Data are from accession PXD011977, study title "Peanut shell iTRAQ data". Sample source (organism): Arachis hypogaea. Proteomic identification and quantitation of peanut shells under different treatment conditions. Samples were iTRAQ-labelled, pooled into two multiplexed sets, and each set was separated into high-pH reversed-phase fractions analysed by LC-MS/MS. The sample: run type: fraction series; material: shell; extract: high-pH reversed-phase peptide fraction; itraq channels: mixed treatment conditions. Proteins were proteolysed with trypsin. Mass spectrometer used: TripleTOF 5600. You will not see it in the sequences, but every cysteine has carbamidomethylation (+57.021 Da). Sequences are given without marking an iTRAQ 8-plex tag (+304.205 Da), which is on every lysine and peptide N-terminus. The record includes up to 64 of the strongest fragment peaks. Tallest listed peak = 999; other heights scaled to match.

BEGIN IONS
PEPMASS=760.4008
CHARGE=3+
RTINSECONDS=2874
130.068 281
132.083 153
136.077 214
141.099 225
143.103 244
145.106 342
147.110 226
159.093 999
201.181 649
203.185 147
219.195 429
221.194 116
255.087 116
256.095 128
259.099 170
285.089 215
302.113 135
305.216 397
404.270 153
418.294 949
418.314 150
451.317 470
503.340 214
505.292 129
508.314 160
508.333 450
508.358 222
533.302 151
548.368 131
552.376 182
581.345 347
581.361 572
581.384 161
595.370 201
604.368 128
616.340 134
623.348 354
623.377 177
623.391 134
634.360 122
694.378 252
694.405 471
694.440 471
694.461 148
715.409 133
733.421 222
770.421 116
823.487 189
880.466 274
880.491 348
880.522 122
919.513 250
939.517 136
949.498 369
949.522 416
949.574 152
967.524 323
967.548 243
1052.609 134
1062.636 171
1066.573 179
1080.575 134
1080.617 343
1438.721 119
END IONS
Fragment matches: 451.317: y1, 508.333: y2, 623.377: y3, 694.405: y4, 418.294: b1, 581.361: b2, 694.440: b3, 823.487: b4, 880.522: b5, 967.548: b6, 1080.617: b7, 880.491: y6-18, 1438.721: y11-18, 949.522: b6-18, 136.077: immonium Y, 159.093: immonium W
Peptide call: IYIEGSLWDGFADGK (0.99)
PTMs: only the fixed ones
Calculated mass: 2278.2095 Da
Error: -12.7 ppm
Backbone bonds with an ion: 11 of 14
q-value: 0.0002
Precursor neutral mass: 2278.181 Da
Order taken from the database: W8-F11